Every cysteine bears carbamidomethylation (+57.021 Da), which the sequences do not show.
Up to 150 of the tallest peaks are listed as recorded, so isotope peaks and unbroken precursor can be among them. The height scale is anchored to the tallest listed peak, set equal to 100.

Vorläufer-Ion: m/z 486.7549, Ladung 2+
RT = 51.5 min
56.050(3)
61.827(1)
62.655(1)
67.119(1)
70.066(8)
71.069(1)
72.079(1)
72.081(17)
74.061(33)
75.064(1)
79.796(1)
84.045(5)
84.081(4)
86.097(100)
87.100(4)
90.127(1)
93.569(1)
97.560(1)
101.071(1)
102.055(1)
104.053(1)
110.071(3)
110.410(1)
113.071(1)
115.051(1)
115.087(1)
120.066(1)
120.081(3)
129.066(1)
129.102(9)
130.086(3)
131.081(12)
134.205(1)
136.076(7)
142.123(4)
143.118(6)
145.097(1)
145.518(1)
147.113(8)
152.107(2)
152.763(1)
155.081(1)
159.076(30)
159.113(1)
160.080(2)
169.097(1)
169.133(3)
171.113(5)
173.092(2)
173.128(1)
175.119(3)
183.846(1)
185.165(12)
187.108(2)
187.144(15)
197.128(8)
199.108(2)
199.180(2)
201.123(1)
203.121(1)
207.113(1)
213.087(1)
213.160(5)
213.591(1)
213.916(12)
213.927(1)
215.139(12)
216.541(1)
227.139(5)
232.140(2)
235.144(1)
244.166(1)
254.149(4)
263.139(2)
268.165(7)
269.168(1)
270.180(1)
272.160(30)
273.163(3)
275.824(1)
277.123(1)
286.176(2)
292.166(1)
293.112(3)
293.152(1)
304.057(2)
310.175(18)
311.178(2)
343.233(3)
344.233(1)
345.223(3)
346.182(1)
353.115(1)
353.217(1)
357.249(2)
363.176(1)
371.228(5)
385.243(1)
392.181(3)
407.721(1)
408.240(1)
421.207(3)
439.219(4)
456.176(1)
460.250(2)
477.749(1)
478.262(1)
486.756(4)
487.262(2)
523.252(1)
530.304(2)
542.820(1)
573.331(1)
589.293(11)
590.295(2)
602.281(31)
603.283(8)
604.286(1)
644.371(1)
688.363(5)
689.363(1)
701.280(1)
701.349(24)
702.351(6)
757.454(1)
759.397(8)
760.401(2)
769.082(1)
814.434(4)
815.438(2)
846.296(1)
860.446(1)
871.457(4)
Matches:
1. TGLVYEYK: 0.99
Calculated mass: 971.4964 Da; Error: -1.2 ppm; Matched intensity: 71%; Cleavages seen: 7 of 7; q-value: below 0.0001; Source protein: Uncharacterized protein (CNAG_05309, J9VMB2); Residues: 44-51; Precursor neutral mass: 971.495 Da; Residues the ladder does not order: none
Peak identities:
- Imm-V, 72.08
- a1, 74.06
- a1 iso1, 75.06
- Imm-E-H2O, 84.05
- Imm-K-NH3, 84.08
- Imm-L/I, 86.10
- Imm-L/I iso1, 87.10
- Imm-E, 102.06
- y1-H2O, 129.10
- y1-NH3, 130.09
- a2, 131.08
- Imm-Y, 136.08
- int. GL-CO, 143.12
- y1, 147.11
- b2, 159.08
- b2 iso1, 160.08
- int. GL, 171.11
- int. LV-CO, 185.17
- int. LV, 213.16
- int. VY-CO, 235.14
- a3, 244.17
- b3-H2O, 254.15
- int. VY, 263.14
- int. GLV, 270.18
- b3, 272.16
- b3 iso1, 273.16
- y2-H2O, 292.17
- int. YE, 293.11
- y2-NH3, 293.15
- y2, 310.18
- y2 iso1, 311.18
- a4, 343.23
- a4 iso1, 344.23
- b4-H2O, 353.22
- b4, 371.23
- int. VYE, 392.18
- y6²⁺, 407.72
- y3-H2O, 421.21
- y3, 439.22
- int. YEY, 456.18
- prec-H2O²⁺, 477.75
- prec²⁺, 486.76
- prec²⁺ iso1, 487.26
- y4, 602.28
- y4 iso1, 603.28
- y4 iso2, 604.29
- y5, 701.35
- y5 iso1, 702.35
- y6, 814.43
- y6 iso1, 815.44
- y7, 871.46
Likely interfering peptide: LTAVEDLGR [z=2] - y1 175.12, b2 215.14, y2 232.14, b3 286.18, y3 345.22, b4 385.24, y4 460.25, y5 589.29, y6 688.36, y7 759.40, y8 860.45

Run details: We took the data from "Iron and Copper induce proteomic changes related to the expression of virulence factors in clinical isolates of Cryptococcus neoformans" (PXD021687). Source species: Cryptococcus neoformans VNI. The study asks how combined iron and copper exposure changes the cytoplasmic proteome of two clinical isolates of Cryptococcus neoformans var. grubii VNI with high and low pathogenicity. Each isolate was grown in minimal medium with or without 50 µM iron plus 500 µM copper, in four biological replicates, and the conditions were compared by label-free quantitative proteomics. Experimental condition: strain: clinical isolate 2807 (VNI); material: cytoplasmic protein extract of yeast cells; medium: minimal medium. Cleaved with trypsin. Instrument = Q Exactive HF.